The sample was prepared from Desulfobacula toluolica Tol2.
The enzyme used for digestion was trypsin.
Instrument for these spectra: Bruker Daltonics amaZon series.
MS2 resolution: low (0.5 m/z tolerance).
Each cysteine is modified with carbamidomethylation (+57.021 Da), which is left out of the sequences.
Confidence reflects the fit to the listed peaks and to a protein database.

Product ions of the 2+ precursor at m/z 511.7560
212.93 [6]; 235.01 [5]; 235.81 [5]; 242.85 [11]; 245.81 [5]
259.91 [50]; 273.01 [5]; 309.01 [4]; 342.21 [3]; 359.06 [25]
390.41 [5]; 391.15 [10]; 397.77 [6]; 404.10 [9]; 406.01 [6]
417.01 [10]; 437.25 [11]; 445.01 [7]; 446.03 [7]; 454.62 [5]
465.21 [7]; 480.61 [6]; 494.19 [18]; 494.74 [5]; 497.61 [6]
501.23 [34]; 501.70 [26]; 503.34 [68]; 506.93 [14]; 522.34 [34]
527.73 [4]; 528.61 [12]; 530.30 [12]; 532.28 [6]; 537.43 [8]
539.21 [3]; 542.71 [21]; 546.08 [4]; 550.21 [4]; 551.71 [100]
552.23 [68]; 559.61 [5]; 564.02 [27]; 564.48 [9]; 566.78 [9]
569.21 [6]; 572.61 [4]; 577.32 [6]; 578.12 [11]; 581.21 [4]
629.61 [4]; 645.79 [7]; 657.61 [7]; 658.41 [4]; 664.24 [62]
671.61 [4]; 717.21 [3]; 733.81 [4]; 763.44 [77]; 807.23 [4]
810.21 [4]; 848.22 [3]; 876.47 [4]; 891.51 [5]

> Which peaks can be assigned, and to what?
391.15  y3 +MLK
577.32  y5 +GE
664.24  y6 +S
763.44  y7 +V
891.51  y8 +Q
359.06  b3 +MQV
446.03  b4 +S
876.47  b8
437.25  y8-H2O++
342.21  b3-NH3
259.91  b2 or y2

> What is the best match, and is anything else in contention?
MQVSGEMLK
Confidence: near certain